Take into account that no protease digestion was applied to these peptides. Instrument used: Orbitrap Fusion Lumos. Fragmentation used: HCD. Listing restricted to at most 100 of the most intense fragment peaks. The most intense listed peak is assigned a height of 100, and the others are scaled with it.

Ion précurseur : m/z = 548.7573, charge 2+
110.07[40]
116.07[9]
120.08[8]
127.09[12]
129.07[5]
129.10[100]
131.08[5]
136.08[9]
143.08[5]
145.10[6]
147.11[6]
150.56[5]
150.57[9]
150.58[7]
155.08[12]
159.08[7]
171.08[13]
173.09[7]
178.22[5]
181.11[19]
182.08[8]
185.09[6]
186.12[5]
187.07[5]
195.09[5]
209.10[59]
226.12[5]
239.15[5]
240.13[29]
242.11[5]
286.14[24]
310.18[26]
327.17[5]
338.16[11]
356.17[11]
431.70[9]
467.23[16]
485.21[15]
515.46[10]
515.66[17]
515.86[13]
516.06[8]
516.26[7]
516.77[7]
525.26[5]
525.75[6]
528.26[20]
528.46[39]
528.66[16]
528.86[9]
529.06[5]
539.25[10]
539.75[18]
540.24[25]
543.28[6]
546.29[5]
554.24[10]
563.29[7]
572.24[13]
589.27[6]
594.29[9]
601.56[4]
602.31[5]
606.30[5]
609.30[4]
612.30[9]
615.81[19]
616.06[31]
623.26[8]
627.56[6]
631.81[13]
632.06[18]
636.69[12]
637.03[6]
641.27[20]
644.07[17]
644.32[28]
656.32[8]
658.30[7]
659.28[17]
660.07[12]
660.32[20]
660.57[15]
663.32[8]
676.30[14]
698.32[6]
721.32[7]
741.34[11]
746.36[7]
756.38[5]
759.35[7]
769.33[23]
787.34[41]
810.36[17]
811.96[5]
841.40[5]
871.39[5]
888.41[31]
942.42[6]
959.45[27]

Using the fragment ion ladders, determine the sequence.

Neutral precursor mass: 1095.500 Da, from m/z 548.7573 at charge 2+.

Series: y; read from: C-terminus; start: water plus a proton (19.018):
y1 182.08: +163.06 = Y
y2 310.18: +128.10 = K
y ion 612.30: +302.12 = a gap of unknown composition
y ion 741.34: +129.04 = E
y ion 888.41: +147.07 = F
y ion 959.45: +71.04 = A
Mass difference, last y ion to MH+: 137.06 = H

b series, reading in from the N-terminus, initial value a proton (1.007):
b2 209.10: +208.09 = a gap (could be A + H, in either order)
b3 356.17: +147.07 = F
b4 485.21: +129.04 = E
b5 572.24: +87.03 = S
b6 659.28: +87.04 = S
b7 787.34: +128.06 = Q
Spacing between the final b ion and MH+ minus water: 291.16 = a gap (could be K + Y, in either order)

Sequence matched: HAFESSQKY (theoretical mass 1095.499 Da).

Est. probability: 99%
Peak identities:
Imm-H	110.07
Imm-F	120.08
Imm-Y	136.08
a2	181.11
y1	182.08
b2	209.10
y2	310.18
b3-18	338.16
b3	356.17
b4	485.21
parent-18^2+	539.75
parent-17^2+	540.24
b5-18	554.24
b5	572.24
y5-18	594.29
y5	612.30
b6-18	641.27
b6	659.28
y6	741.34
a7	759.35
b7-18	769.33
b7	787.34
y7-17	871.39
y7	888.41
y8-17	942.42
y8	959.45